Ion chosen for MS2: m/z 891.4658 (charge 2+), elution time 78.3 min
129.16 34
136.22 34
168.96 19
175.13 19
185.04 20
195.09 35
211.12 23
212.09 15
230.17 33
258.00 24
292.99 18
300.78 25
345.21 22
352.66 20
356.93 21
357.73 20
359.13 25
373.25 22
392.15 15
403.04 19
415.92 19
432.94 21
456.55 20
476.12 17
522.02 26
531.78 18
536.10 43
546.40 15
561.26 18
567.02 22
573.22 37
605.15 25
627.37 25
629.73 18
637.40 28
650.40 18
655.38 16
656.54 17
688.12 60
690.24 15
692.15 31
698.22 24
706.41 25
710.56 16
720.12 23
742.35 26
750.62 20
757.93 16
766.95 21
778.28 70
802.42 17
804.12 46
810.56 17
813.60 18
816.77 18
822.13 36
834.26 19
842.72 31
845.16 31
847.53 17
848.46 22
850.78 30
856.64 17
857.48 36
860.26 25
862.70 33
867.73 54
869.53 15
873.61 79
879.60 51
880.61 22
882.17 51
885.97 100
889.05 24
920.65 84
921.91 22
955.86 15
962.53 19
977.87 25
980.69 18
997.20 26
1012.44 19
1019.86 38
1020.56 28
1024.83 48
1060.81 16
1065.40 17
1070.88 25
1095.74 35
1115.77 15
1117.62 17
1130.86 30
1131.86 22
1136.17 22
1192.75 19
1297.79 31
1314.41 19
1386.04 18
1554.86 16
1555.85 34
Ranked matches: {"VKPC(cam)DYVAVLAYVER": "95%"}
PTMs: carbamidomethylation on C4; Formula: C81H128N20O23S; Calculated monoisotopic mass: 1780.9182 Da; Mass error: -0.6 ppm; Explained intensity: 16%; Bonds covered: 7 of 14; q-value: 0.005; Source protein: Transaldolase (tal, A0AAX3WE21); Location: 810-824; Observed mass: 1780.917 Da; Order not fixed by the main ion series: V1-K2, P3-C4, D5-Y6, A8-V9, A11-E14
Annotated peaks:
- 136.22: immonium Y
- 175.13: y1
- 637.40: y5
- 750.62: y6
- 778.28: y13++
- 862.70: b7
- 882.17: precursor-H2O++
- 920.65: y8
- 1019.86: y9
- 1297.79: y11
- 1554.86: y13

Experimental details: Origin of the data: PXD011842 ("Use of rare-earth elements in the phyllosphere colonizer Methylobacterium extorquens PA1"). Source organism: Methylorubrum extorquens PA1. Sample conditions: strain: PA1; material: bacterial cells; setting: in planta (Arabidopsis thaliana phyllosphere). Enzyme: trypsin. Instrument: Orbitrap Fusion, HCD. Fragments were measured at unit resolution, so match them within 0.5 m/z.